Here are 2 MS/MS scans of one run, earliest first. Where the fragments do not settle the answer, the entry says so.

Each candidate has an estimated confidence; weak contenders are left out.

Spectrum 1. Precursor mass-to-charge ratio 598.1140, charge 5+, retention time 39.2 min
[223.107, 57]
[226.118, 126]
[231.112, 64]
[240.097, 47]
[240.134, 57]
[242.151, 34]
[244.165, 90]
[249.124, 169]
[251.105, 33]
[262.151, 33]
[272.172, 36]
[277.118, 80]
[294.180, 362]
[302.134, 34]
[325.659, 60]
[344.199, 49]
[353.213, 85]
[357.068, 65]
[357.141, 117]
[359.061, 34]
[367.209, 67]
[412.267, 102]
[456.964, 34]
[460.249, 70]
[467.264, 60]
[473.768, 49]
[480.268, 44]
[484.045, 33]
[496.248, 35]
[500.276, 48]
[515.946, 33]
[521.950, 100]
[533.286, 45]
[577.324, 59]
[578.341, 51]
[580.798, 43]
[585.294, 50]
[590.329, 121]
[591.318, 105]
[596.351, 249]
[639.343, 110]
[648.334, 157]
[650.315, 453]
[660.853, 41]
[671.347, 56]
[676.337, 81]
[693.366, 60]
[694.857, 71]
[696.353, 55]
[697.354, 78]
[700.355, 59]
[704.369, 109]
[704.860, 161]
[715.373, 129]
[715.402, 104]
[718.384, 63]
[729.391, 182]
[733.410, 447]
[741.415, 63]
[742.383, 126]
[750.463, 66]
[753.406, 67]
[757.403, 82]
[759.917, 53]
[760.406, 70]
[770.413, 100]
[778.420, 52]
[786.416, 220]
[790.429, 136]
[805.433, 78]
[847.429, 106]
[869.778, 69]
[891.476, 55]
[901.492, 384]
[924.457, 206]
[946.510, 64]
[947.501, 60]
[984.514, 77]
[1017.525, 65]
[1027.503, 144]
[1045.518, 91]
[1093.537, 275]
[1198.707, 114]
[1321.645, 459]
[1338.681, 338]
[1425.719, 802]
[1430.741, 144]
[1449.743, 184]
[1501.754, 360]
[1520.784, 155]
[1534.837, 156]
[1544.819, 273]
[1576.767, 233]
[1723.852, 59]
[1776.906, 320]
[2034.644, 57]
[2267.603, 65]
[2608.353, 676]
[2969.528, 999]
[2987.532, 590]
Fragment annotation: y7 693.366; y9 +PR 946.510; y9 2+ 473.768; y13 1338.681; y14 +S 1425.719; b4 412.267; b6 +PS 596.351; b7 +H 733.410; b7 2+ 367.209; b8 2+ +W 460.249; y7-NH3 676.337; y10-H2O 2+ 500.276; y13-NH3 1321.645; y13-H2O 2+ 660.853; y14-H2O 2+ 704.369; y14-NH3 2+ 704.860; y15-H2O 1520.784; b6-H2O 578.341; b7-H2O 715.402; b12-H2O 1430.741; b13-NH3 1544.819; internal AGP 226.118; internal AAP 240.134
Match: RLAAPSHWMLDK(ac)LSGTYAPRPSAGPHK
Posterior probability: 0.90
Other candidates: nothing close
Stretches of unproven order: R1-A4, P5-S6, M9-L13, G15-A18, P19-R20, P21-K27

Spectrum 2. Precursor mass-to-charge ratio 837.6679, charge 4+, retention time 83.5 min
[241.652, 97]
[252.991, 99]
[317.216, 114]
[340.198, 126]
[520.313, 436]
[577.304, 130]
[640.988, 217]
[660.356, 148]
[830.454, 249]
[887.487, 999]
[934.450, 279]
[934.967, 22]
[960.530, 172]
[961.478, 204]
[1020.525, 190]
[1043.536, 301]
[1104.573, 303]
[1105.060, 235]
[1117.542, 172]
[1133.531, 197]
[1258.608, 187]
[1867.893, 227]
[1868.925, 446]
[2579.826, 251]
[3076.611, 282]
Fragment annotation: y3 +VAK 317.216; y6 +EDV 660.356; y8 +GI 830.454; y9 +G 887.487; b5 577.304; b17 3+ 640.988
Match: SFKDVLEGKYDNLPENAFYMVGGIEDVVAK
Posterior probability: 0.60
Other candidates: nothing close

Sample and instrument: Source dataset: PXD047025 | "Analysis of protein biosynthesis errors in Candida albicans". The sample was taken from Candida albicans. Proteins were subjected to digestion with trypsin. The measurements were made on Q Exactive.